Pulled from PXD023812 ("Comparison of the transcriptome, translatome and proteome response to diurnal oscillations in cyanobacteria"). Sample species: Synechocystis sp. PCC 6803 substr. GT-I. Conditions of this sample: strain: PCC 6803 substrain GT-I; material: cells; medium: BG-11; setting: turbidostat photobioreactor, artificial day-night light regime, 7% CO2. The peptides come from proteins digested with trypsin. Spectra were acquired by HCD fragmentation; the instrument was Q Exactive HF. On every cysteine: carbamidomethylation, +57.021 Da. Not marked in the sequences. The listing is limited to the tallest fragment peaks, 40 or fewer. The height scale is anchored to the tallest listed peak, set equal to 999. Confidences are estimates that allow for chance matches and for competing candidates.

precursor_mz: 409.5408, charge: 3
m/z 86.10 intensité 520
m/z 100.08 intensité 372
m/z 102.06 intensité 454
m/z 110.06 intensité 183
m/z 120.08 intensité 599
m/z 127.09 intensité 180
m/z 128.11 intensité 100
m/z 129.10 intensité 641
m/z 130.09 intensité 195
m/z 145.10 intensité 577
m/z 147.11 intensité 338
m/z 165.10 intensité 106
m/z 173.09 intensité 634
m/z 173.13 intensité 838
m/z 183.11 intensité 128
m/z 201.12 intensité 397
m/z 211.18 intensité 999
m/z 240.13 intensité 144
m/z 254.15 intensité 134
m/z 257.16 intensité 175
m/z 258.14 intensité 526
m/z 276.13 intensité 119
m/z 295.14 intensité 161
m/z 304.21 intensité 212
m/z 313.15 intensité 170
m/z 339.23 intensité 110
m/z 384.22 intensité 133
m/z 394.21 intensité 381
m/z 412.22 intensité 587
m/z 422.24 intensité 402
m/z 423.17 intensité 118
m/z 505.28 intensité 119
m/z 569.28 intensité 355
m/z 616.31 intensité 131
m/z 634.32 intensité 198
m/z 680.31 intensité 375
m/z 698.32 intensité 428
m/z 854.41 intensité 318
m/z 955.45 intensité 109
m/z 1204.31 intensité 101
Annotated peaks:
y1 +K: 147.11
y3 +FQ: 422.24
y4 +M(ox): 569.28
y5 +E: 698.32
y7 +GV: 854.41
y8 +T: 955.45
b2 +AT: 173.09
y1-H2O: 129.10
y1-NH3: 130.09
y2-H2O: 257.16
y2-NH3: 258.14
y4-CH4SO: 505.28
y5-CH4SO: 634.32
y5-H2O: 680.31
b3-H2O: 254.15
b5-H2O: 412.22
a2: 145.10
internal-TV-CO: 173.13
internal-TV-H2O: 183.11
internal-TV: 201.12
internal-FQ: 276.13
internal-M(ox)FQ: 423.17
Imm-E: 102.06
Imm-F: 120.08
Peptide: ATVTGVEM(ox)FQK, confident
Mods: oxidation on M8; Chemical formula: C53H87N13O18S; Calculated mass: 1225.6013 Da; Matched intensity: 69%; Cleavages seen: 7 of 10; From protein: Elongation factor Tu (tuf, P74227); Organism: Synechocystis sp.; Precursor neutral mass: 1225.601 Da; Order not shown by the fragments: A1-T2, G5-V6, F9-Q10